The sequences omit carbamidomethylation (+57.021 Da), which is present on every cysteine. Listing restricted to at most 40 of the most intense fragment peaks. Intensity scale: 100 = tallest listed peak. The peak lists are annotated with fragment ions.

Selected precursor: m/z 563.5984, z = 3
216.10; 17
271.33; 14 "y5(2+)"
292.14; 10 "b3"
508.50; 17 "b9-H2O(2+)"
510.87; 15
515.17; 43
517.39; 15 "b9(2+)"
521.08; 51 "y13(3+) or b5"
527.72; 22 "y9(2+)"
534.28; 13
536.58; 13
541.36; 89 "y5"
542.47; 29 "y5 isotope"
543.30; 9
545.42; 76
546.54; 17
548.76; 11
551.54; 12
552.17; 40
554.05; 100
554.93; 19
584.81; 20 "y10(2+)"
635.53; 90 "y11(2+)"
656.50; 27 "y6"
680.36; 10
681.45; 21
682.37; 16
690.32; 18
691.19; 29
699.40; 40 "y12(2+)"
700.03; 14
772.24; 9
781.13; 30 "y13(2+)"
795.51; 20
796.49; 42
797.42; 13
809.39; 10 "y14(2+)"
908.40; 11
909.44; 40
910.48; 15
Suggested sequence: AGYQTNHNM[Oxidation]DPAVVR, 0.99
Matched intensity: 42%
Bond coverage: 8 of 14
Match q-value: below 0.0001
Observed mass: 1687.773 Da

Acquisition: Sampled organism(s): Verticillium longisporum. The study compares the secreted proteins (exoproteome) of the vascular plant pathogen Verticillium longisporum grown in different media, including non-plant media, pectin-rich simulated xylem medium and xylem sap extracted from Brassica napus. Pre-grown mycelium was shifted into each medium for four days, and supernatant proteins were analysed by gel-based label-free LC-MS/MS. The sample: strain: Vl43; material: culture supernatant (exoproteome); medium: simulated xylem medium; time: 4 days in test medium after 4 days pre-culture. The peptides result from digestion with trypsin. The spectra come from LTQ Orbitrap Velos, and fragmentation was by CID. The fragment scans are low resolution (about ±0.5 m/z).